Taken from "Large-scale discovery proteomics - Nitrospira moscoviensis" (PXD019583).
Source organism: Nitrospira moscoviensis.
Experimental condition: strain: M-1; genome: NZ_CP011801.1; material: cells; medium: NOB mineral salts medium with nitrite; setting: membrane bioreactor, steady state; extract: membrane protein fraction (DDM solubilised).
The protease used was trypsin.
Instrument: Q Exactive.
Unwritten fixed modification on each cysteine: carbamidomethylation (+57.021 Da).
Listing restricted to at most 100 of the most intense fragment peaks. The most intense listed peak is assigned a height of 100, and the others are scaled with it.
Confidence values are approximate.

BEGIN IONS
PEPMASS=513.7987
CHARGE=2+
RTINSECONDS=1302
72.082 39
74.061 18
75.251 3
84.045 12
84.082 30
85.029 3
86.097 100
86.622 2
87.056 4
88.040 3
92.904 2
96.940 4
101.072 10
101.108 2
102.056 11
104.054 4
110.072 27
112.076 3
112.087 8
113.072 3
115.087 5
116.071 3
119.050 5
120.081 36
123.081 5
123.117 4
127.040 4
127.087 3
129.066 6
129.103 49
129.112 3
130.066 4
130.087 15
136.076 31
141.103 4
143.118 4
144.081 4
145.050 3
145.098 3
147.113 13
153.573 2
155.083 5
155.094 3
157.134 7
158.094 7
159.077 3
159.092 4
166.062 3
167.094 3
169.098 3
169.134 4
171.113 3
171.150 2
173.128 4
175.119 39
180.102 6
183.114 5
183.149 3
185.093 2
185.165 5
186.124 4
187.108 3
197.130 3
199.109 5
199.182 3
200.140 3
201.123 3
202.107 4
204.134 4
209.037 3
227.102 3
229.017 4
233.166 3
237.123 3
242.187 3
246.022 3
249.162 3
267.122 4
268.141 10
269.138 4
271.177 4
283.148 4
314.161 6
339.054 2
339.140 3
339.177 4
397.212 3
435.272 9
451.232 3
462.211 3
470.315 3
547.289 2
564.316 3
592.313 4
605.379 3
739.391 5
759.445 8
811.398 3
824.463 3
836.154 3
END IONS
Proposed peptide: (-17.03)-QRGPGIFLR
Conf.: very strong, 99%
Mods: cyclisation to pyroglutamate on the N-terminus
Theoretical neutral mass: 1025.5770 Da
Error: +5.6 ppm
Share of listed intensity explained: 33%
Cleavages seen: 5 of 8
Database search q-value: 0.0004
Organism: Nitrospira moscoviensis
Observed mass: 1025.583 Da
Fragment annotation:
84.045 → a(1)
86.097 → immonium L/I
101.072 → immonium Q
112.087 → immonium R-NH3
120.081 → immonium F
158.094 → y(1)-NH3
175.119 → y(1)
268.141 → b(2)
271.177 → y(2)-NH3
435.272 → y(3)
462.211 → b(5)-NH3
605.379 → y(5)
739.391 → b(7)